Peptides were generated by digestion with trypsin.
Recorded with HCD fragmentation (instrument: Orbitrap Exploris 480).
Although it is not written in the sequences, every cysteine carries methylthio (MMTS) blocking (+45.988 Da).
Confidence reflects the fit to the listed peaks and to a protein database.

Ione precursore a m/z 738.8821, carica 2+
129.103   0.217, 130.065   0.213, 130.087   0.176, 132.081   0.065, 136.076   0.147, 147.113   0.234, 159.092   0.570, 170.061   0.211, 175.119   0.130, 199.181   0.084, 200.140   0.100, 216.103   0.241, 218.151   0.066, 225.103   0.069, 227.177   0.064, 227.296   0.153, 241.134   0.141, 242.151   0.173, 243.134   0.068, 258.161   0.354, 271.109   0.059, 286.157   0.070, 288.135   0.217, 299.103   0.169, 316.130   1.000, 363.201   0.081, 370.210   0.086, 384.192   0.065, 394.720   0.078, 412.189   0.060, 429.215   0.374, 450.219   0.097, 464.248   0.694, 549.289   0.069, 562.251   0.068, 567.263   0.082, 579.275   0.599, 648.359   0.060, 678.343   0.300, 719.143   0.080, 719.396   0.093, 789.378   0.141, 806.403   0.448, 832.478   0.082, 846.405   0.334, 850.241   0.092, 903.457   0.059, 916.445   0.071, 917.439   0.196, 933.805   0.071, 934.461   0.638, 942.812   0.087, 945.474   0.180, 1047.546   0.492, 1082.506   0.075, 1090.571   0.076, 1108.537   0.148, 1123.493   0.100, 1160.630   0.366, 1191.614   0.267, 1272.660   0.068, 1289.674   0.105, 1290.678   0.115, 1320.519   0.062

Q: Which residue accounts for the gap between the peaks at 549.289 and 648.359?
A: The difference is 99.070, which corresponds to valine (V), residue mass 99.068.

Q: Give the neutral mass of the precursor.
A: 1475.750 Da, found by subtracting 1.00728 from the m/z and multiplying the difference by 2.

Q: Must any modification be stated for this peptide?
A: No modification to report.

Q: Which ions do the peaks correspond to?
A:
y1 +K 147.11
y4 +SES 450.22
y5 +V 549.29
y6 +V 648.36
y7 +A 719.40
y8 +L 832.48
y10 +EE 1090.57
y11 +T 1191.61
y12 +V 1290.68
b2 +WV 286.16
y1-H2O 129.10
y1-NH3 130.09
y12-H2O 1272.66
a2 258.16
immonium W 159.09

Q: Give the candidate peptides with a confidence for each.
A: WVTEELAVVSESK
Match confidence: very strong, 99%
Likely interfering peptide: WELLQQVDTSTR, charge 2, m/z 738.38; its peaks: y1 175.12, b2 316.13, y3 363.20, b3 429.22, y4 464.25, y5 579.28, y6 678.34, y7 806.40, y8 934.46, y9 1047.55, y10 1160.63, y11 1289.67